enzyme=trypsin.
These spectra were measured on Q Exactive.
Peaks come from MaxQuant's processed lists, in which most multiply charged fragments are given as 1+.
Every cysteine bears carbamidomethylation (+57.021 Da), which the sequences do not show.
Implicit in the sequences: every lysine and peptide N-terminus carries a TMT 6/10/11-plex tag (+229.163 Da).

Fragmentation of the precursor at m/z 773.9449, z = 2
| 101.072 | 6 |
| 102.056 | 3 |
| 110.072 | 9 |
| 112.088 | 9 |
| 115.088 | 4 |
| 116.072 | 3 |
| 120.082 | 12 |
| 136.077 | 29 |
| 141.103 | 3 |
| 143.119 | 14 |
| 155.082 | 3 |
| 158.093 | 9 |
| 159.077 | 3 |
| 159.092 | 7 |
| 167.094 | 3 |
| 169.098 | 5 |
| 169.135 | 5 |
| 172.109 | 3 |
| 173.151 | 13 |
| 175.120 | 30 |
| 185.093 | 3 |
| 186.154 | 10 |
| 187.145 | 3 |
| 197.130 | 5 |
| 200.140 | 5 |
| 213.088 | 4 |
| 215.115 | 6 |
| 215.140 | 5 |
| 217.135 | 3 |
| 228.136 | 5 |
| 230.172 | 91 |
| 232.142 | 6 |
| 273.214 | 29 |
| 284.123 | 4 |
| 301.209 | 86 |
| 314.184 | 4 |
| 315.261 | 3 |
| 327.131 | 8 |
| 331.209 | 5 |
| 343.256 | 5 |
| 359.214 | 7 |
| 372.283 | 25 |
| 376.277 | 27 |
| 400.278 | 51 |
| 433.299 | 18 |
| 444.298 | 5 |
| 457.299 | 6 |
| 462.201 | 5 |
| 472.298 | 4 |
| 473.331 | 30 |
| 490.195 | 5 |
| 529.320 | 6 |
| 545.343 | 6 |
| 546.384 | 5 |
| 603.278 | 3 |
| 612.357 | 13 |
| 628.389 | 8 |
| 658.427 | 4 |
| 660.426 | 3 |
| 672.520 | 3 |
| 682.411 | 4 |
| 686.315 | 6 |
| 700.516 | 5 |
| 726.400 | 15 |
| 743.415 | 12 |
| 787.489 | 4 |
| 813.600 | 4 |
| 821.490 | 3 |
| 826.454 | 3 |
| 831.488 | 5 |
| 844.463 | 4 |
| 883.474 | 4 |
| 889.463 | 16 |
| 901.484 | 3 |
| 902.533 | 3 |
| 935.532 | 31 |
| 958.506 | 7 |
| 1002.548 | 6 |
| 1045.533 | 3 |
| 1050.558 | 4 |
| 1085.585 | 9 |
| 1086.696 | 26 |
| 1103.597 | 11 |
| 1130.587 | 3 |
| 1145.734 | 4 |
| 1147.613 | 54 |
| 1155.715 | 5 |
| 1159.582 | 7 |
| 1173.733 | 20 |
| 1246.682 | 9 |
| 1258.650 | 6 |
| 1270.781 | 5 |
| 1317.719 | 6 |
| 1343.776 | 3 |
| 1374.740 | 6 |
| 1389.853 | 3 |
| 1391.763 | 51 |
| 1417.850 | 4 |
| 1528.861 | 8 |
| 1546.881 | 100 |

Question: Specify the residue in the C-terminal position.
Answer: R = arginine.

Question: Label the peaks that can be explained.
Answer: precursor = 1546.881, tag ion = 230.172, b1 = 301.209, y10 = 1147.613, b2 = 400.278, y8 = 935.532, y1 = 175.120, imm. Y = 136.077, a1 = 273.214, a2 = 372.283, b6 = 889.463, b5 = 726.400, b4 = 612.357, b8 = 1103.597, y11 = 1246.682, imm. R-NH3 = 112.088, b8-H2O = 1085.585, y1-NH3 = 158.093, internal PDN = 327.131, y5 = 545.343, y2 = 232.142, y2-NH3 = 215.115, b7 = 1002.548, y3 = 331.209, internal PDNY = 490.195, y4 = 444.298, y6 = 658.427, y3-NH3 = 314.184, y9 = 1050.558, internal PDNYL = 603.278, y7 = 821.490, y10-NH3 = 1130.587

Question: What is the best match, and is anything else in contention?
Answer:
- AVPDNYLTIVGR - confident